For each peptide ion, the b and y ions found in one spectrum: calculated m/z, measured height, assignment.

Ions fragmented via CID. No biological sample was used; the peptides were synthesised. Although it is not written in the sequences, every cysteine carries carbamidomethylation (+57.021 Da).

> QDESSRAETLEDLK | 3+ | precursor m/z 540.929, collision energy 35
1) [188.116, 1] (y3²⁺)
2) [244.093, 6] (b2)
3) [252.637, 1] (y4²⁺)
4) [260.197, 100] (y2)
5) [309.179, 5] (y5²⁺)
6) [352.154, 1] (b6²⁺)
7) [359.703, 13] (y6²⁺)
8) [373.135, 4] (b3)
9) [375.224, 6] (y3)
10) [387.672, 2] (b7²⁺)
11) [424.224, 2] (y7²⁺)
12) [452.194, 3] (b8²⁺)
13) [459.743, 5] (y8²⁺)
14) [460.167, 5] (b4)
15) [502.718, 4] (b9²⁺)
16) [504.266, 27] (y4)
17) [537.793, 1] (y9²⁺)
18) [547.199, 2] (b5)
19) [559.260, 4] (b10²⁺)
20) [581.309, 38] (y10²⁺)
21) [617.350, 24] (y5)
22) [623.781, 3] (b11²⁺)
23) [624.825, 39] (y11²⁺)
24) [681.294, 39] (b12²⁺)
25) [689.346, 49] (y12²⁺)
26) [703.301, 4] (b6)
27) [718.398, 46] (y6)
28) [737.836, 4] (b13²⁺)
29) [746.860, 16] (y13²⁺)
30) [774.338, 2] (b7)
31) [847.441, 5] (y7)
32) [903.380, 2] (b8)
33) [918.478, 4] (y8)
34) [1004.428, 1] (b9)
35) [1117.512, 1] (b10)
36) [1161.611, 1] (y10)

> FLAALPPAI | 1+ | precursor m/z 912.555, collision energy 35
1) [261.160, 1] (b2)
2) [300.192, 4] (y3)
3) [332.197, 1] (b3)
4) [397.245, 100] (y4)
5) [403.234, 1] (b4)
6) [510.329, 4] (y5)
7) [516.318, 4] (b5)
8) [581.366, 1] (y6)
9) [613.371, 4] (b6)
10) [652.403, 1] (y7)
11) [710.424, 1] (b7)
12) [765.487, 1] (y8)
13) [781.461, 10] (b8)

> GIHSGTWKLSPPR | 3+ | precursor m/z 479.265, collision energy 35
1) [171.113, 4] (b2)
2) [175.119, 7] (y1)
3) [185.116, 10] (y3²⁺)
4) [198.106, 1] (b4²⁺)
5) [228.632, 1] (y4²⁺)
6) [272.172, 3] (y2)
7) [277.140, 2] (b6²⁺)
8) [285.174, 7] (y5²⁺)
9) [308.172, 19] (b3)
10) [349.221, 8] (y6²⁺)
11) [369.224, 51] (y3)
12) [370.180, 11] (b7²⁺)
13) [395.204, 9] (b4)
14) [434.227, 17] (b8²⁺)
15) [442.261, 7] (y7²⁺)
16) [452.225, 3] (b5)
17) [456.257, 80] (y4)
18) [490.769, 28] (b9²⁺)
19) [492.785, 4] (y8²⁺)
20) [521.296, 19] (y9²⁺)
21) [534.285, 28] (b10²⁺)
22) [553.273, 9] (b6)
23) [564.812, 100] (y10²⁺)
24) [569.341, 85] (y5)
25) [631.338, 3] (b12²⁺)
26) [633.341, 90] (y11²⁺)
27) [689.883, 1] (y12²⁺)
28) [697.436, 6] (y6)
29) [739.352, 29] (b7)
30) [867.447, 17] (b8)
31) [883.515, 1] (y7)
32) [980.531, 1] (b9)
33) [1041.584, 1] (y9)
34) [1067.563, 1] (b10)
35) [1128.616, 1] (y10)

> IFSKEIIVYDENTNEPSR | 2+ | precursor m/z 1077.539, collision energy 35
1) [348.192, 1] (b3)
2) [359.204, 14] (y3)
3) [476.287, 4] (b4)
4) [488.246, 4] (y4)
5) [547.318, 1] (b9²⁺)
6) [602.289, 3] (y5)
7) [605.329, 13] (b5)
8) [662.294, 1] (y11²⁺)
9) [669.353, 1] (b11²⁺)
10) [703.337, 8] (y6)
11) [718.413, 28] (b6)
12) [776.898, 2] (b13²⁺)
13) [817.380, 19] (y7)
14) [831.497, 36] (b7)
15) [898.441, 1] (b15²⁺)
16) [903.947, 13] (y15²⁺)
17) [930.566, 55] (b8)
18) [946.422, 42] (y8)
19) [947.463, 29] (y16²⁺)
20) [990.483, 2] (b17²⁺)
21) [1020.997, 8] (y17²⁺)
22) [1061.449, 43] (y9)
23) [1093.629, 15] (b9)
24) [1208.656, 25] (b10)
25) [1224.513, 100] (y10)
26) [1323.581, 83] (y11)
27) [1337.699, 8] (b11)
28) [1436.665, 57] (y12)
29) [1451.742, 5] (b12)
30) [1549.749, 21] (y13)
31) [1552.789, 4] (b13)
32) [1666.832, 5] (b14)
33) [1678.792, 15] (y14)
34) [1795.875, 12] (b15)
35) [1806.887, 1] (y15)
36) [1893.919, 1] (y16)
37) [1979.960, 1] (b17)

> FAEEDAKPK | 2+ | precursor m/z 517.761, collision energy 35
1) [147.113, 1] (y1)
2) [219.113, 36] (b2)
3) [222.152, 1] (y4²⁺)
4) [244.166, 25] (y2)
5) [279.666, 1] (y5²⁺)
6) [344.187, 1] (y6²⁺)
7) [348.155, 12] (b3)
8) [372.261, 11] (y3)
9) [396.182, 1] (b7²⁺)
10) [408.709, 26] (y7²⁺)
11) [443.298, 31] (y4)
12) [444.227, 54] (y8²⁺)
13) [444.709, 54] (b8²⁺)
14) [477.198, 12] (b4)
15) [558.325, 31] (y5)
16) [592.225, 16] (b5)
17) [663.262, 15] (b6)
18) [687.367, 52] (y6)
19) [791.357, 12] (b7)
20) [816.410, 100] (y7)
21) [887.447, 16] (y8)
22) [888.410, 9] (b8)

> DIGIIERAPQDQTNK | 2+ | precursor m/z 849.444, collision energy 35
1) [261.156, 3] (y2)
2) [286.140, 6] (b3)
3) [362.203, 6] (y3)
4) [399.224, 6] (b4)
5) [399.229, 6] (b7²⁺)
6) [451.222, 1] (y8²⁺)
7) [483.274, 1] (b9²⁺)
8) [490.262, 18] (y4)
9) [512.308, 2] (b5)
10) [529.273, 2] (y9²⁺)
11) [547.304, 1] (b10²⁺)
12) [593.794, 3] (y10²⁺)
13) [604.817, 1] (b11²⁺)
14) [605.289, 8] (y5)
15) [641.350, 4] (b6)
16) [650.336, 9] (y11²⁺)
17) [668.846, 1] (b12²⁺)
18) [706.878, 4] (y12²⁺)
19) [719.370, 3] (b13²⁺)
20) [733.348, 1] (y6)
21) [735.389, 15] (y13²⁺)
22) [776.392, 2] (b14²⁺)
23) [791.931, 100] (y14²⁺)
24) [797.452, 29] (b7)
25) [830.400, 29] (y7)
26) [868.489, 32] (b8)
27) [901.437, 14] (y8)
28) [965.541, 2] (b9)
29) [1057.538, 15] (y9)
30) [1093.600, 24] (b10)
31) [1186.581, 11] (y10)
32) [1208.627, 68] (b11)
33) [1299.665, 12] (y11)
34) [1336.686, 14] (b12)
35) [1412.749, 1] (y12)
36) [1437.733, 11] (b13)
37) [1469.771, 2] (y13)
38) [1551.776, 6] (b14)

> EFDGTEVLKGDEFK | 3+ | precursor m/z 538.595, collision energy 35
1) [212.116, 1] (y3²⁺)
2) [269.629, 1] (y4²⁺)
3) [277.118, 2] (b2)
4) [294.181, 8] (y2)
5) [298.140, 1] (y5²⁺)
6) [362.187, 15] (y6²⁺)
7) [392.145, 1] (b3)
8) [418.729, 10] (y7²⁺)
9) [423.224, 2] (y3)
10) [449.167, 1] (b4)
11) [468.263, 10] (y8²⁺)
12) [510.256, 2] (b9²⁺)
13) [532.785, 22] (y9²⁺)
14) [538.251, 1] (y4)
15) [538.767, 1] (b10²⁺)
16) [550.214, 1] (b5)
17) [583.309, 26] (y10²⁺)
18) [595.272, 9] (y5)
19) [596.280, 3] (b11²⁺)
20) [611.819, 100] (y11²⁺)
21) [660.801, 10] (b12²⁺)
22) [669.333, 100] (y12²⁺)
23) [679.257, 1] (b6)
24) [723.367, 1] (y6)
25) [734.336, 1] (b13²⁺)
26) [836.451, 1] (y7)
27) [891.409, 1] (b8)
28) [1019.504, 1] (b9)
29) [1076.526, 1] (b10)
30) [1320.595, 1] (b12)

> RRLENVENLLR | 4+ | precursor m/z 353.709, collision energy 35
1) [144.605, 1] (y2²⁺)
2) [157.108, 1] (b2²⁺)
3) [175.119, 18] (y1)
4) [185.784, 1] (b4³⁺)
5) [201.147, 5] (y3²⁺)
6) [256.821, 1] (b6³⁺)
7) [258.169, 9] (y4²⁺)
8) [278.172, 1] (b4²⁺)
9) [288.203, 57] (y2)
10) [299.835, 34] (b7³⁺)
11) [313.210, 1] (b2)
12) [335.193, 18] (b5²⁺)
13) [337.849, 20] (b8³⁺)
14) [372.224, 1] (y6²⁺)
15) [375.544, 48] (b9³⁺)
16) [384.727, 97] (b6²⁺)
17) [401.287, 17] (y3)
18) [413.239, 4] (b10³⁺)
19) [449.249, 36] (b7²⁺)
20) [493.767, 1] (y8²⁺)
21) [506.270, 100] (b8²⁺)
22) [515.330, 38] (y4)
23) [550.309, 1] (y9²⁺)
24) [555.336, 1] (b4)
25) [562.812, 6] (b9²⁺)
26) [619.354, 1] (b10²⁺)
27) [628.359, 1] (y10²⁺)
28) [644.373, 1] (y5)

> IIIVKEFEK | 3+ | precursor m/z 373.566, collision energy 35
1) [147.113, 1] (y1)
2) [212.116, 1] (y3²⁺)
3) [227.175, 10] (b2)
4) [276.155, 1] (y2)
5) [276.637, 1] (y4²⁺)
6) [284.215, 1] (b5²⁺)
7) [340.259, 1] (b3)
8) [340.684, 1] (y5²⁺)
9) [348.736, 1] (b6²⁺)
10) [390.219, 3] (y6²⁺)
11) [422.271, 1] (b7²⁺)
12) [423.224, 1] (y3)
13) [439.328, 1] (b4)
14) [446.761, 100] (y7²⁺)
15) [486.792, 1] (b8²⁺)
16) [503.303, 19] (y8²⁺)
17) [552.266, 1] (y4)
18) [567.423, 1] (b5)
19) [680.361, 2] (y5)
20) [696.465, 1] (b6)
21) [779.430, 1] (y6)
22) [972.576, 1] (b8)

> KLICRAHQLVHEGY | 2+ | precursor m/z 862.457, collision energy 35
1) [355.270, 1] (b3)
2) [368.145, 1] (y3)
3) [423.211, 2] (y7²⁺)
4) [440.253, 2] (b7²⁺)
5) [504.282, 2] (b8²⁺)
6) [505.204, 47] (y4)
7) [515.301, 2] (b4)
8) [527.259, 2] (y9²⁺)
9) [560.824, 5] (b9²⁺)
10) [604.273, 11] (y5)
11) [605.310, 4] (y10²⁺)
12) [610.358, 11] (b10²⁺)
13) [671.402, 11] (b5)
14) [678.888, 79] (b11²⁺)
15) [685.325, 5] (y11²⁺)
16) [717.357, 20] (y6)
17) [741.867, 11] (y12²⁺)
18) [742.439, 17] (b6)
19) [743.409, 80] (b12²⁺)
20) [771.920, 82] (b13²⁺)
21) [798.409, 36] (y13²⁺)
22) [845.415, 49] (y7)
23) [879.498, 26] (b7)
24) [982.474, 12] (y8)
25) [1007.557, 30] (b8)
26) [1053.511, 8] (y9)
27) [1120.641, 33] (b9)
28) [1209.612, 2] (y10)
29) [1219.709, 100] (b10)
30) [1356.768, 2] (b11)
31) [1369.643, 4] (y11)
32) [1482.727, 3] (y12)
33) [1595.811, 3] (y13)

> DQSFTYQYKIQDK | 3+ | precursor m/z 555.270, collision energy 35
1) [195.603, 1] (y3²⁺)
2) [244.093, 11] (b2)
3) [252.145, 1] (y4²⁺)
4) [262.140, 1] (y2)
5) [316.192, 1] (y5²⁺)
6) [331.125, 2] (b3)
7) [390.198, 1] (y3)
8) [397.724, 1] (y6²⁺)
9) [461.753, 2] (y7²⁺)
10) [478.193, 1] (b4)
11) [503.282, 1] (y4)
12) [543.285, 1] (y8²⁺)
13) [579.241, 1] (b5)
14) [593.809, 12] (y9²⁺)
15) [631.377, 1] (y5)
16) [637.806, 1] (b10²⁺)
17) [667.343, 29] (y10²⁺)
18) [701.836, 12] (b11²⁺)
19) [710.859, 100] (y11²⁺)
20) [742.304, 1] (b6)
21) [759.349, 1] (b12²⁺)
22) [794.441, 1] (y6)
23) [870.363, 1] (b7)
24) [922.499, 1] (y7)
25) [1033.426, 1] (b8)
26) [1085.563, 1] (y8)
27) [1161.521, 1] (b9)
28) [1186.610, 1] (y9)
29) [1274.605, 1] (b10)

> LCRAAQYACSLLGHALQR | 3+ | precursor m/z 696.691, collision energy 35
1) [244.153, 1] (y4²⁺)
2) [251.134, 1] (b4²⁺)
3) [274.122, 1] (b2)
4) [303.178, 5] (y2)
5) [312.682, 13] (y5²⁺)
6) [341.193, 8] (y6²⁺)
7) [397.735, 12] (y7²⁺)
8) [416.262, 12] (y3)
9) [430.223, 5] (b3)
10) [432.213, 2] (b7²⁺)
11) [454.277, 5] (y8²⁺)
12) [467.732, 11] (b8²⁺)
13) [487.299, 33] (y4)
14) [497.793, 9] (y9²⁺)
15) [501.260, 6] (b4)
16) [547.747, 5] (b9²⁺)
17) [572.297, 3] (b5)
18) [577.809, 8] (y10²⁺)
19) [591.263, 8] (b10²⁺)
20) [613.327, 6] (y11²⁺)
21) [624.358, 36] (y5)
22) [647.805, 6] (b11²⁺)
23) [681.379, 100] (y6)
24) [700.356, 3] (b6)
25) [704.347, 2] (b12²⁺)
26) [732.858, 5] (b13²⁺)
27) [758.888, 1] (y13²⁺)
28) [794.407, 59] (y14²⁺)
29) [794.463, 59] (y7)
30) [801.387, 16] (b14²⁺)
31) [829.925, 5] (y15²⁺)
32) [836.906, 22] (b15²⁺)
33) [863.419, 6] (b7)
34) [893.448, 14] (b16²⁺)
35) [907.547, 14] (y8)
36) [934.456, 15] (b8)
37) [957.477, 18] (b17²⁺)
38) [994.579, 13] (y9)
39) [1094.487, 4] (b9)
40) [1154.610, 9] (y10)
41) [1181.519, 5] (b10)
42) [1225.647, 3] (y11)
43) [1294.603, 10] (b11)
44) [1388.710, 1] (y12)
45) [1407.687, 5] (b12)
46) [1464.709, 6] (b13)